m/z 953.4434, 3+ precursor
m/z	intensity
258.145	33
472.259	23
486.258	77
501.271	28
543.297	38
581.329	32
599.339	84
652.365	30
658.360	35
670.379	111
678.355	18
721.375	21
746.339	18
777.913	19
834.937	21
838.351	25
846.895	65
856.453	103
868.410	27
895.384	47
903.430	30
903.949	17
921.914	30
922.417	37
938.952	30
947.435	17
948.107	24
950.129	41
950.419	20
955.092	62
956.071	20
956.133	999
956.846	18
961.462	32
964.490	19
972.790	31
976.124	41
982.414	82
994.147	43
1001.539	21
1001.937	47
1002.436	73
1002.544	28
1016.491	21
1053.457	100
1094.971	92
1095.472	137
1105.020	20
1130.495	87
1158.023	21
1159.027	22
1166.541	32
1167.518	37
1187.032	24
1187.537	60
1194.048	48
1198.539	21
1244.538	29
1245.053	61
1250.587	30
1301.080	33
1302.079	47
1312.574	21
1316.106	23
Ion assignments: {"y7": 838.351, "y8": 895.384, "y9": 982.414, "y10": 1053.457, "y11": 1166.541, "y17++": 921.914, "y18++": 1001.937, "y19++": 1094.971, "y20++": 1130.495, "y21++": 1187.032, "y22++": 1244.538, "y23++": 1301.080, "b3": 258.145, "b5": 486.258, "b6": 599.339, "b7": 670.379, "b8": 856.453, "b9": 1016.491, "b11": 1250.587, "b15++": 846.895, "b16++": 903.430, "b17++": 938.952, "b6-H2O": 581.329, "b7-H2O": 652.365, "b22-H2O++": 1167.518, "prec-H2O+++": 947.435, "y17++ isotope": 922.417, "y18++ isotope": 1002.436, "y19++ isotope": 1095.472, "y21++ isotope": 1187.537}
Top candidate: SAVLDIAWC[Carbamidomethyl]PHNDNVIASGSEDC[Carbamidomethyl]TVK (confidence 99%)
Mods: carbamidomethylation on C9 and carbamidomethylation on C23
Elemental formula: C120H188N34O43S2
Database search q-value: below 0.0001
Observed mass: 2857.308 Da
Residues whose order the peaks leave open: S1-V3, P10-H11, N12-V15, S20-K26

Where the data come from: The material is from Adineta vaga. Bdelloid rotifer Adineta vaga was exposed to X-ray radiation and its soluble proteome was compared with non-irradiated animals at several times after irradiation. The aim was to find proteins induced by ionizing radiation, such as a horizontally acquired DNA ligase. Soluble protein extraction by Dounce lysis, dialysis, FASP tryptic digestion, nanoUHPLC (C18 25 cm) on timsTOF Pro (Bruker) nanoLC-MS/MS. The sample: material: whole animal soluble protein extract. Protein cleavage by trypsin. What were the spectra measured on? timsTOF Pro.